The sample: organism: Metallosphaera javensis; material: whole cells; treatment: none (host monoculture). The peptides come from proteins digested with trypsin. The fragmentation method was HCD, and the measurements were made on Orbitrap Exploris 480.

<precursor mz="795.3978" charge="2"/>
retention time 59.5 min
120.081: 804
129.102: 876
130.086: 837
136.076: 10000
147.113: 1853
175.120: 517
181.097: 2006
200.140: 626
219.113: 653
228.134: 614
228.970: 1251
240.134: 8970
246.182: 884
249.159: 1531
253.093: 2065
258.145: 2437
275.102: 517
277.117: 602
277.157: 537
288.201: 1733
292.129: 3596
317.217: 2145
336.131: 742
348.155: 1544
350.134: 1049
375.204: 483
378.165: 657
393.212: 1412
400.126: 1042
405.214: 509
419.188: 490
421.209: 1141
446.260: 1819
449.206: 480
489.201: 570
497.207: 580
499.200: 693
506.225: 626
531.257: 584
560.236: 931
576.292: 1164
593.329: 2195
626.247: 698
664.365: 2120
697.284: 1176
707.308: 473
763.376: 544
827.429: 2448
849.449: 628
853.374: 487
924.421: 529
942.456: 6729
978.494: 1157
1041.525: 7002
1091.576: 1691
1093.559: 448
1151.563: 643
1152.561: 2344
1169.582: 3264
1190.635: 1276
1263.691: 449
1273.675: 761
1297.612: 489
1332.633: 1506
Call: GSLYQVDYAFEAVK, 99%
Modifications: none; Molecular formula: C74H108N16O23; Theoretical neutral mass: 1588.7773 Da; Error: +2.3 ppm; Explained intensity: 73%; Backbone bonds with an ion: 11 of 13; Observed mass: 1588.781 Da; Order not shown by the fragments: G1-L3
Peak labels:
120.081: 804 "immonium F"
129.102: 876 "y1-H2O"
130.086: 837 "y1-NH3"
136.076: 10000 "immonium Y"
147.113: 1853 "y1"
175.120: 517 "unknown"
181.097: 2006 "unknown"
200.140: 626 "internal QV-CO"
219.113: 653 "internal AF"
228.134: 614 "internal QV"
228.970: 1251 "unknown"
240.134: 8970 "b3-H2O"
246.182: 884 "y2"
249.159: 1531 "internal LY-CO"
253.093: 2065 "unknown"
258.145: 2437 "b3"
275.102: 517 "unknown"
277.117: 602 "internal FE"
277.157: 537 "internal LY"
288.201: 1733 "unknown"
292.129: 3596 "internal YQ"
317.217: 2145 "y3"
336.131: 742 "unknown"
348.155: 1544 "internal AFE"
350.134: 1049 "internal DYA"
375.204: 483 "unknown"
378.165: 657 "internal VDY"
393.212: 1412 "a4"
400.126: 1042 "unknown"
405.214: 509 "y7-H2O 2+"
419.188: 490 "unknown"
421.209: 1141 "b4"
446.260: 1819 "y4"
449.206: 480 "internal VDYA"
489.201: 570 "unknown"
497.207: 580 "unknown"
499.200: 693 "unknown"
506.225: 626 "internal YQVD"
531.257: 584 "b5-H2O"
560.236: 931 "unknown"
576.292: 1164 "unknown"
593.329: 2195 "y5"
626.247: 698 "unknown"
664.365: 2120 "y6"
697.284: 1176 "unknown"
707.308: 473 "unknown"
763.376: 544 "unknown"
827.429: 2448 "y7"
849.449: 628 "unknown"
853.374: 487 "unknown"
924.421: 529 "unknown"
942.456: 6729 "y8"
978.494: 1157 "unknown"
1041.525: 7002 "y9"
1091.576: 1691 "unknown"
1093.559: 448 "unknown"
1151.563: 643 "y10-H2O"
1152.561: 2344 "y10-NH3"
1169.582: 3264 "y10"
1190.635: 1276 "unknown"
1263.691: 449 "unknown"
1273.675: 761 "unknown"
1297.612: 489 "unknown"
1332.633: 1506 "unknown"